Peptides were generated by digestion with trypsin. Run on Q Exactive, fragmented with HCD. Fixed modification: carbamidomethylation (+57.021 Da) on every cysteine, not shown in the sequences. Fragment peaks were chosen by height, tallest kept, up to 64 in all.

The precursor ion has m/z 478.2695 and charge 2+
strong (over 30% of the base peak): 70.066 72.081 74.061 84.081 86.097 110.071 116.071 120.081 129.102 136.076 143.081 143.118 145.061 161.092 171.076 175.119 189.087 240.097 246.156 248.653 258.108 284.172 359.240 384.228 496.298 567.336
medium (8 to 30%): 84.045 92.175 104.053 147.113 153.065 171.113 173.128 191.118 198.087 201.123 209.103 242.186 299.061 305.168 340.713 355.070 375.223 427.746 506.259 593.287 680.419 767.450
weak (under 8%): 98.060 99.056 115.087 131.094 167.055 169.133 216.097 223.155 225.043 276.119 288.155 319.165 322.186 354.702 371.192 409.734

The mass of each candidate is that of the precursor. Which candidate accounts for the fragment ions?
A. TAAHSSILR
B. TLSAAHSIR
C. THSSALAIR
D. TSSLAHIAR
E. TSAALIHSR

The answer is D.

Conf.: high
What each peak is: 175.12 is y1, 246.16 is y2, 359.24 is y3, 496.30 is y4, 248.65 is y4++, 567.34 is y5, 284.17 is y5++, 680.42 is y6, 340.71 is y6++, 767.45 is y7, 384.23 is y7++, 427.75 is y8++, 189.09 is b2, 276.12 is b3, 375.22 is y7-H2O++, 171.08 is b2-H2O, 258.11 is b3-H2O, 371.19 is b4-H2O, 74.06 is a1, 161.09 is a2, 173.13 is internal-SL-CO, 201.12 is internal-SL, 209.10 is internal-AH, 288.16 is internal-SSL, 322.19 is internal-LAH, 86.10 is L/I immonium, 110.07 is H immonium